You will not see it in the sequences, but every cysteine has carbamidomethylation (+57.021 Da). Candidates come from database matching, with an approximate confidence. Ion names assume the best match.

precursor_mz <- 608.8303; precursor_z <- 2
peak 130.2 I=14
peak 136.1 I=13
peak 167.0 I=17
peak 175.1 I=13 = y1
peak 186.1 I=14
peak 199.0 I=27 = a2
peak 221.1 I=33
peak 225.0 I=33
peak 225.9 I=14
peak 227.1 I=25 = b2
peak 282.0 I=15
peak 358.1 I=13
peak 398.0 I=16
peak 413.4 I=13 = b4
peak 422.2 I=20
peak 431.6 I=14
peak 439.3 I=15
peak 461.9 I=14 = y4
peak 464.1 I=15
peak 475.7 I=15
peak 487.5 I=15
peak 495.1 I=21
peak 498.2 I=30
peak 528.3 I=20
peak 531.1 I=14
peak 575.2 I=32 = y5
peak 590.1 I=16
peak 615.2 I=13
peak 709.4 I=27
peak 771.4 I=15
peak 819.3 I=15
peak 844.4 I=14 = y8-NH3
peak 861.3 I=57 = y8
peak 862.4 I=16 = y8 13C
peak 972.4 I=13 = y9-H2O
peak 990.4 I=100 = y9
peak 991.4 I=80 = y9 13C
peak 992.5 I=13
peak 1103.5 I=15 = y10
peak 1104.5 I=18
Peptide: IIEGNDLTVSR
Confidence: 99%
Molecular formula: C51H89N15O19
Theoretical neutral mass: 1215.6459 Da
Precursor mass error: +0.1 ppm
Backbone bonds with an ion: 7 of 10
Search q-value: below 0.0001
Protein: DUF4168 domain-containing protein (Tery_0198, Q119Y7)
Organism: Trichodesmium erythraeum
Neutral mass: 1215.646 Da
Order taken from the database: N5-D6, T8-S10

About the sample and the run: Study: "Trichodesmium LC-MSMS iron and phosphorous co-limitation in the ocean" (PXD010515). Species sampled: Trichodesmium erythraeum IMS101. Conditions of this sample: strain: IMS101. Enzymatic digestion was performed using trypsin. The spectra were recorded on Orbitrap Fusion. MS2 resolution: low (0.5 m/z tolerance).